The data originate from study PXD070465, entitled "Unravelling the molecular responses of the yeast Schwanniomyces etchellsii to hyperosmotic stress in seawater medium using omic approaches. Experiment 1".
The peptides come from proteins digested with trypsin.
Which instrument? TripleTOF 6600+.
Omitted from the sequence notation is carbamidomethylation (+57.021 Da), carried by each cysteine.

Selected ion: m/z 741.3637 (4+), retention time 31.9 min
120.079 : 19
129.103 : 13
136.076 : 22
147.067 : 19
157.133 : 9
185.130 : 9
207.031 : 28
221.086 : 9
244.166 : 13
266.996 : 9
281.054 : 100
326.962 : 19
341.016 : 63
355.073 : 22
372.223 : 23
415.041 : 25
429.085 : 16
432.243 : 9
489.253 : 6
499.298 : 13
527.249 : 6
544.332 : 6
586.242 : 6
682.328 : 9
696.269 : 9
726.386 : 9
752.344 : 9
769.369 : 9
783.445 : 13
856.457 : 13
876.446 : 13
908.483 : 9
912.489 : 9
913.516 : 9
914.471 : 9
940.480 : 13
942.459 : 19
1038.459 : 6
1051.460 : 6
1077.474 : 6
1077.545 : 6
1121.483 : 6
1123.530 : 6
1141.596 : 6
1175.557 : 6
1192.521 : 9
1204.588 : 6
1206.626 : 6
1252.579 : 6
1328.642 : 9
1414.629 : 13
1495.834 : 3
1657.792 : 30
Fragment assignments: y(2)+ 244.166, y(8)+ 940.480, y(9)+ 1077.545, y(13)++ 682.328, y(15)+ 1657.792, b(7)+ 726.386, b(9)+ 942.459, y(1)-H2O+ 129.103, y(23)-H2O++ 1252.579, imm. F 120.079, imm. Y 136.076
Best candidate: KPSQVDASEYSIFFASAGHGTLFDYPK (prob. 90%)
PTMs: none
Formula: C137H196N32O42
Error: +2.4 ppm
Matched intensity: 21%
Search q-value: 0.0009
Precursor neutral mass: 2961.426 Da